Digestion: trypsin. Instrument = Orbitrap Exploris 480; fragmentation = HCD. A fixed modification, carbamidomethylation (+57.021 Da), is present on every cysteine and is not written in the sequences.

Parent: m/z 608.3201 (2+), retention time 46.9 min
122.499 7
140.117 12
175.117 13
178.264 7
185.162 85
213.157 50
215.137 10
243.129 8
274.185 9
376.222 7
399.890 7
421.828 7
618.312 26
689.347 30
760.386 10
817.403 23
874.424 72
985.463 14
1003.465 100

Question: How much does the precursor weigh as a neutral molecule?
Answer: Neutral mass: 1214.626 Da; formula: (m/z − 1.00728) × 2.

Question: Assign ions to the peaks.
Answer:
y(1) +R 175.12
y(2) +V 274.19
y(5) +TNE 618.31
y(6) +A 689.35
y(7) +A 760.39
y(8) +G 817.40
y(9) +G 874.42
y(10) +E 1003.47
b(2) +VL 213.16
y(10)-18 985.46
a(2) 185.16
internal-LE-28 215.14
internal-LE 243.13

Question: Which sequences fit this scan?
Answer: VLEGGAATNEVR (confidence 99%)

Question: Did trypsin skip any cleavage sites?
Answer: Missed sites: 0.

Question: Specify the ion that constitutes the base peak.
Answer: It is y(10) at m/z 1003.465: the last 10 residues (EGGAATNEVR), charge 1+.

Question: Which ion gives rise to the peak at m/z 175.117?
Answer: m/z 175.117 = y(1); the last residue (R), charge 1+.

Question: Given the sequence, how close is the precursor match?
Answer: +0.1 ppm, based on a calculated m/z of 608.3200.